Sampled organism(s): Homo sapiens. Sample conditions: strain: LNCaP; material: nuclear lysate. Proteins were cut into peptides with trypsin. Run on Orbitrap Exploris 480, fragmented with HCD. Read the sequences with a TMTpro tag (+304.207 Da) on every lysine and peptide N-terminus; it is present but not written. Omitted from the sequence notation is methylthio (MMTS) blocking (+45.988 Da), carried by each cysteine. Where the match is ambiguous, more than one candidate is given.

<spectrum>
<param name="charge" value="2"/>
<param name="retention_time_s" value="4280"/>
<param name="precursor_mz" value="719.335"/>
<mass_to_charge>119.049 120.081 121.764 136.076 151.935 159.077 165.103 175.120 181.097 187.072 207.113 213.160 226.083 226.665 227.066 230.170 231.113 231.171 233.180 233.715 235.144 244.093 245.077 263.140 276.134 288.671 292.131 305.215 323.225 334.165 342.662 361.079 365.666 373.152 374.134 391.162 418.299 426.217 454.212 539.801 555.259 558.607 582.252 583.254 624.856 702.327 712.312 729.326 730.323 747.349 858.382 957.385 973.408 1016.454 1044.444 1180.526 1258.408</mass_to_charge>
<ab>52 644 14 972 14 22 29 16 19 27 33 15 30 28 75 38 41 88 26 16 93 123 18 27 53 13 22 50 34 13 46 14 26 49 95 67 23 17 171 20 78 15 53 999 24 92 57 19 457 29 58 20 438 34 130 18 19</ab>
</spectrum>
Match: CEFQDAYVL, probability 99%
Mods: only the fixed ones
Calculated mass: 1436.6641 Da
Intensity explained: 83%
Bonds covered: 7 of 8
Protein: 60 kDa heat shock protein, mitochondrial (HSPD1, P10809)
Termini: one end was not made by the enzyme
Order not shown by the fragments: V8-L9
Identified fragments:
- 120.081: immonium F
- 136.076: immonium Y
- 159.077: DA-CO internal
- 187.072: DA internal
- 213.160: y2-H2O
- 231.171: y2
- 235.144: YV-CO internal
- 244.093: QD internal
- 263.140: YV internal
- 276.134: FQ internal
- 305.215: cleaved tag
- 391.162: FQD internal
- 426.217: a1
- 454.212: b1
- 555.259: a2
- 583.254: b2
- 702.327: a3
- 712.312: b3-H2O
- 730.323: b3
- 858.382: b4
- 973.408: b5
- 1016.454: a6
- 1044.444: b6